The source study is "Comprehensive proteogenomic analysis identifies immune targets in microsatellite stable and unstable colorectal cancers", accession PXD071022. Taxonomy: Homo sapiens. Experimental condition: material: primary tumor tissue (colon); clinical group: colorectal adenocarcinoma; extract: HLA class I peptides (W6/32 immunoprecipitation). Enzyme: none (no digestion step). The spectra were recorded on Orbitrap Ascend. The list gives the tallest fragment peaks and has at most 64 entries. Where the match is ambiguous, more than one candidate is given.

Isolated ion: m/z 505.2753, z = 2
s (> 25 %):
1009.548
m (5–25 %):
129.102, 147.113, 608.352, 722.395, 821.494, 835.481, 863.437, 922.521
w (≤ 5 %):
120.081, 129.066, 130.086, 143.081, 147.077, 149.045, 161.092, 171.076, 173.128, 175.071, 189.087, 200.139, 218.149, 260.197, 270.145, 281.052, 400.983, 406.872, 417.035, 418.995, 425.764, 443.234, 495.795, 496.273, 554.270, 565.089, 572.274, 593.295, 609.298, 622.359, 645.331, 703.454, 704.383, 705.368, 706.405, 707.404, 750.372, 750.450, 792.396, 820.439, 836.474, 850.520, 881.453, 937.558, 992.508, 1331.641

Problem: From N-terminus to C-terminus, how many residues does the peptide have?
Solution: Residues: 9.

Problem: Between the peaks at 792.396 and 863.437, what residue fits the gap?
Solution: For a gap of 71.041, the match is alanine (A), with residue mass 71.037.

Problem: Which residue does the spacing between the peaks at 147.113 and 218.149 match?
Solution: The match is alanine (A): gap 71.036, residue mass 71.037.

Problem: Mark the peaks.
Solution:
  120.081 F immonium
  129.102 y(1)-H2O
  130.086 y(1)-NH3
  147.077 a(2)
  147.113 y(1)
  175.071 b(2)
  200.139 y(2)-H2O
  218.149 y(2)
  270.145 b(3)-H2O
  496.273 precursor-H2O++
  608.352 y(5)
  645.331 b(6)
  704.383 y(6)-H2O
  705.368 y(6)-NH3
  722.395 y(6)
  792.396 b(7)
  835.481 y(7)
  863.437 b(8)
  1009.548 precursor

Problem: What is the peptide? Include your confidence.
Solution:
1) SSINSRFAK	99%

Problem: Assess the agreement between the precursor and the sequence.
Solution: Theoretical m/z = 505.2749, thus error = +0.8 ppm.

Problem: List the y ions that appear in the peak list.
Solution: y1, y2, y5, y6 and y7.